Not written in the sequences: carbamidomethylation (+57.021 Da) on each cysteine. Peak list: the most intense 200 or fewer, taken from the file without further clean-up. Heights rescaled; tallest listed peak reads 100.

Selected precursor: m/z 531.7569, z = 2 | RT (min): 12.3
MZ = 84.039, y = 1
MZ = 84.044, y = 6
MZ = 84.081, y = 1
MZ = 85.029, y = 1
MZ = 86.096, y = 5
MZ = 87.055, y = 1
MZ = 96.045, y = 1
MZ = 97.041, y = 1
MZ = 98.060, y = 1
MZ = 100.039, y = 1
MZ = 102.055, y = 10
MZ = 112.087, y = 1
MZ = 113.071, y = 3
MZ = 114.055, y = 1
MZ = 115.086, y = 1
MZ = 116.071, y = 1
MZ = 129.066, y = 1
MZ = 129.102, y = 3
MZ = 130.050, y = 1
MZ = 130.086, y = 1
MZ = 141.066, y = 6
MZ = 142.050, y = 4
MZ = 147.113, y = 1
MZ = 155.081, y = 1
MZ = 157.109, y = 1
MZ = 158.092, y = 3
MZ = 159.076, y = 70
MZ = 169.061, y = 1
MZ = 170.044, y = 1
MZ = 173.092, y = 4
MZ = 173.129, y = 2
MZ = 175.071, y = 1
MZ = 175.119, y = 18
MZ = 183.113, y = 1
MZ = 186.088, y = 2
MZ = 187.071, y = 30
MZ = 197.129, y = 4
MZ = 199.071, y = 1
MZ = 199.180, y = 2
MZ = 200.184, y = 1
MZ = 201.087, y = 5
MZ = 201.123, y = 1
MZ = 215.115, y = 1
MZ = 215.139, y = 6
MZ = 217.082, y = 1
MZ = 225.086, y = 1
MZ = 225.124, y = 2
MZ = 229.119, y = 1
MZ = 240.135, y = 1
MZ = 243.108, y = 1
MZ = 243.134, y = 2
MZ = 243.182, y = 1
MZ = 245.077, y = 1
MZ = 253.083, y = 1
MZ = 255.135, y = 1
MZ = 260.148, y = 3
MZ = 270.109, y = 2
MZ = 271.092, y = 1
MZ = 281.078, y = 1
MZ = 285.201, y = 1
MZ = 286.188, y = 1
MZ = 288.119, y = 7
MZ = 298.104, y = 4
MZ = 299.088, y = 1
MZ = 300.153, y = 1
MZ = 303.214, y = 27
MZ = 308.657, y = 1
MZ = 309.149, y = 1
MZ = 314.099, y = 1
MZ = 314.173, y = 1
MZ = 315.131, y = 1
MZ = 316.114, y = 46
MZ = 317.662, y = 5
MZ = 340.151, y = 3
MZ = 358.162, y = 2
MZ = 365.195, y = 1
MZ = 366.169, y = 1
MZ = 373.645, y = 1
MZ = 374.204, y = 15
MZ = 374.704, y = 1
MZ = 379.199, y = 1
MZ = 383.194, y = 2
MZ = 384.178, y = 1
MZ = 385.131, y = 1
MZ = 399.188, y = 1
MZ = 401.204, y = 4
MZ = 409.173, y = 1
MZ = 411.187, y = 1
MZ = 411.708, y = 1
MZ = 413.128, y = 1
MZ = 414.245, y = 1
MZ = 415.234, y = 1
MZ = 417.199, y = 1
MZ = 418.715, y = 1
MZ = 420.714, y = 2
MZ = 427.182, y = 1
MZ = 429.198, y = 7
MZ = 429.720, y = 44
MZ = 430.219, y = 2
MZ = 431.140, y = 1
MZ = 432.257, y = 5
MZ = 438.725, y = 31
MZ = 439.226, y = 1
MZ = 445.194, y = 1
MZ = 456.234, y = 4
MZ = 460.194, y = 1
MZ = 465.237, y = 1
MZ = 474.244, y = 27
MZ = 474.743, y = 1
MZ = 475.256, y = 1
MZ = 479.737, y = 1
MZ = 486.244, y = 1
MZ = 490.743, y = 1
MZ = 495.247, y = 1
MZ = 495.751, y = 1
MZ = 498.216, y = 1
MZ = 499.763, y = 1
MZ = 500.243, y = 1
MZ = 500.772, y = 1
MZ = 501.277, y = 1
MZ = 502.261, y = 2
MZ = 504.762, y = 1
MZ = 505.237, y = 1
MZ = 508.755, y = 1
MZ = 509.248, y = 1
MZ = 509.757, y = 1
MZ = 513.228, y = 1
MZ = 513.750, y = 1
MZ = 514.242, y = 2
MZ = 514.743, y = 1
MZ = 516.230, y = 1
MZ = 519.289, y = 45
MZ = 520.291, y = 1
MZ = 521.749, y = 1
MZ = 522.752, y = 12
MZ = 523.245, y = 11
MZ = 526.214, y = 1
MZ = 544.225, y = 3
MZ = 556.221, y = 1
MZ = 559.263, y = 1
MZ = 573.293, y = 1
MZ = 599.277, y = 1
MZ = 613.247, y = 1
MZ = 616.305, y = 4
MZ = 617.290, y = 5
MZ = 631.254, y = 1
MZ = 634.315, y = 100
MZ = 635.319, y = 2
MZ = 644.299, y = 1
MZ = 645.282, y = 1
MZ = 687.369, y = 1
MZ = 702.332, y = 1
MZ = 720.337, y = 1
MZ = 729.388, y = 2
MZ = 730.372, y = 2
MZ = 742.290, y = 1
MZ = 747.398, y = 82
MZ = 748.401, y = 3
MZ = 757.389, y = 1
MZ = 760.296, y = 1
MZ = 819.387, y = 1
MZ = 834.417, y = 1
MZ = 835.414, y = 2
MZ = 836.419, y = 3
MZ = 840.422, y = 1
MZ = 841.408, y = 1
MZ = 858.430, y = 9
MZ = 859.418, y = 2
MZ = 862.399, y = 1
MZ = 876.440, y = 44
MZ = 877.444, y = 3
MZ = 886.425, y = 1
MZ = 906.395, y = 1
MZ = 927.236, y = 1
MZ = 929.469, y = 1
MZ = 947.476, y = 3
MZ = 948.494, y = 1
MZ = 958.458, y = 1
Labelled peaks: 84.044 = imm E-18 | 84.081 = imm K-17 | 86.096 = imm L/I | 102.055 = imm E | 112.087 = imm R-17 | 157.109 = y1-18 | 158.092 = y1-17 | 159.076 = a2 | 169.061 = b2-18 | 170.044 = b2-17 | 173.092 = internal AE-28 | 175.119 = y1 | 187.071 = b2 | 199.071 = internal SE-18 | 201.087 = internal AE | 201.123 = internal LD-28 | 215.139 = internal EL-28 | 217.082 = internal SE | 225.124 = internal EL-18 | 229.119 = internal LD | 243.134 = internal EL | 260.148 = y4^2 | 285.201 = y2-18 | 286.188 = y2-17 | 288.119 = a3 | 298.104 = b3-18 | 299.088 = b3-17 | 303.214 = y2 | 308.657 = y5-18^2 | 309.149 = y5-17^2 | 314.173 = internal AEL | 316.114 = b3 | 317.662 = y5^2 | 340.151 = internal ELD-18 | 358.162 = internal ELD | 365.195 = y6-18^2 | 374.204 = y6^2 | 374.704 = y6^2 iso1 | 401.204 = a4 | 411.187 = b4-18 | 414.245 = y3-18 | 415.234 = y3-17 | 429.198 = b4 | 429.720 = y7-18^2 | 430.219 = y7-18^2 iso1 | 432.257 = y3 | 438.725 = y7^2 | 439.226 = y7^2 iso1 | 445.194 = internal ELDS | 465.237 = y8-18^2 | 474.244 = y8^2 | 474.743 = y8^2 iso1 | 501.277 = y4-18 | 502.261 = y4-17 | 516.230 = a5 | 519.289 = y4 | 520.291 = y4 iso1 | 522.752 = p-18^2 | 523.245 = p-17^2 | 526.214 = b5-18 | 544.225 = b5 | 613.247 = b6-18 | 616.305 = y5-18 | 617.290 = y5-17 | 631.254 = b6 | 634.315 = y5 | 635.319 = y5 iso1 | 729.388 = y6-18 | 730.372 = y6-17 | 742.290 = b7-18 | 747.398 = y6 | 748.401 = y6 iso1 | 760.296 = b7 | 858.430 = y7-18 | 859.418 = y7-17 | 876.440 = y7 | 877.444 = y7 iso1 | 929.469 = y8-18 | 947.476 = y8
Top candidate: N(deam)AELDSEKR (0.99)
Mass error: +0.3 ppm; Explained intensity: 89%; Backbone bonds with an ion: 8 of 8

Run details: The analysed material came from Lathyrus oleraceus. The sample: material: chloroplast membrane fraction; extract: sucrose gradient membrane fraction, in-gel tryptic digest. Protease for the digest: trypsin. Source instrument: Orbitrap Eclipse.